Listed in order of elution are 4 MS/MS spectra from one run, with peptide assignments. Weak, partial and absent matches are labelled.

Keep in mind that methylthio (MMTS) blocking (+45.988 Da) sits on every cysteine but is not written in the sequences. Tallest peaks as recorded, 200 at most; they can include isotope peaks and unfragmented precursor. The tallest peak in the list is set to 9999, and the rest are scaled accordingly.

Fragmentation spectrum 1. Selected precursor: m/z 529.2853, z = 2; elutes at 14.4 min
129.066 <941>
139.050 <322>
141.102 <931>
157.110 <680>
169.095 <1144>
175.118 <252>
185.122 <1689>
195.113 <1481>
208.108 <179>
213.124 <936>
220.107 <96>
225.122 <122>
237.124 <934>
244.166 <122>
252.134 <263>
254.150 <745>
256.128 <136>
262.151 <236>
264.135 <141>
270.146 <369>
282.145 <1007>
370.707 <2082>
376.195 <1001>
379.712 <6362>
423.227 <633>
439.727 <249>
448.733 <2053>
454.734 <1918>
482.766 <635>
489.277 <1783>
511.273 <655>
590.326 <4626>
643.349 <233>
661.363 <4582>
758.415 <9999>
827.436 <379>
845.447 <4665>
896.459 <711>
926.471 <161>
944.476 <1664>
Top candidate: no peptide assigned

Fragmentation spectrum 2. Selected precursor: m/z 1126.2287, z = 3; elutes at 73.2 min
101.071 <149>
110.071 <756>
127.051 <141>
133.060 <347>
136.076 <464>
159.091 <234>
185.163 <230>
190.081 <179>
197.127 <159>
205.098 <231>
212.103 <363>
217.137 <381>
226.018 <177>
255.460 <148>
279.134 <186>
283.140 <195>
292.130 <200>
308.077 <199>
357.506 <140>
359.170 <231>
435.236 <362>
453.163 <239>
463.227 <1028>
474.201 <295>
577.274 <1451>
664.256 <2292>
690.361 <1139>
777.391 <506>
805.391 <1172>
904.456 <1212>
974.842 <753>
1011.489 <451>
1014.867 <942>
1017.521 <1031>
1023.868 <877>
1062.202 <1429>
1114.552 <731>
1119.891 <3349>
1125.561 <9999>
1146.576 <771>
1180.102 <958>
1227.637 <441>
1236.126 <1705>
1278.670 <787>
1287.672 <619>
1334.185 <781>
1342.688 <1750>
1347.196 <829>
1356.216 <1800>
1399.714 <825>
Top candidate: no peptide assigned

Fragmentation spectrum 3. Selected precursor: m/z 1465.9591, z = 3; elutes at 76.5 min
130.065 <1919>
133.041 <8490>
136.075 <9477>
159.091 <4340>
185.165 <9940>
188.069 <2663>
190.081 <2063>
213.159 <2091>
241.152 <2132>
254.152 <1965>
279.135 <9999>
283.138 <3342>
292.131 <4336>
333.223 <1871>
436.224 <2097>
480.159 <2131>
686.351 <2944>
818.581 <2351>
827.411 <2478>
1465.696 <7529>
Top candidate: no peptide assigned

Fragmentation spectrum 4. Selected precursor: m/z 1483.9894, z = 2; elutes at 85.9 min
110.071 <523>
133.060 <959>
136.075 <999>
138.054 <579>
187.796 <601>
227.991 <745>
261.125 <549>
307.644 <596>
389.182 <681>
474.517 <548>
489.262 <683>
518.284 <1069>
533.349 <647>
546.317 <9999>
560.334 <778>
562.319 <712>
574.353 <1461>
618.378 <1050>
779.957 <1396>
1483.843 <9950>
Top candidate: unassigned

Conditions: Taxonomy: Homo sapiens. Conditions of this sample: material: amniotic fluid. Proteolysis was carried out with trypsin. MS used: Orbitrap Exploris 480.